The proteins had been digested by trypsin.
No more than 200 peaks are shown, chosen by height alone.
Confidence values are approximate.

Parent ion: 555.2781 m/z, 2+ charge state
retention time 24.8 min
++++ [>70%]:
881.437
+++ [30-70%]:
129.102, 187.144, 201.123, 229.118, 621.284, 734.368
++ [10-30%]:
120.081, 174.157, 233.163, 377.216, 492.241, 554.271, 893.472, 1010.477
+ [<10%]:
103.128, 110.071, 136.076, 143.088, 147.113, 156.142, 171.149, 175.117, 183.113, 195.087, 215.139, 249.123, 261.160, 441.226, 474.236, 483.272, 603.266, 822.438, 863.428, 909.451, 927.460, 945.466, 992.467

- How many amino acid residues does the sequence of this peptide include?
  Peptide length = 9 residues.

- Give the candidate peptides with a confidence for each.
  VEFLEDTTR
Certainty: 0.99

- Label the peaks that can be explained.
  imm(F) at 120.081 | y1 at 175.117 | a2 at 201.123 | b2 at 229.118 | FL-CO internal at 233.163 | FL internal at 261.160 | y3 at 377.216 | y7++ at 441.226 | y4-H2O at 474.236 | y4 at 492.241 | y5-H2O at 603.266 | y5 at 621.284 | y6 at 734.368 | y7-H2O at 863.428 | y7 at 881.437 | y8-H2O at 992.467 | y8 at 1010.477

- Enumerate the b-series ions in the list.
  b2.

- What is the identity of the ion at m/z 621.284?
  That peak, m/z 621.284, is y5: the last 5 residues (EDTTR), charge 1+.

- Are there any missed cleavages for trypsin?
  No missed cleavages.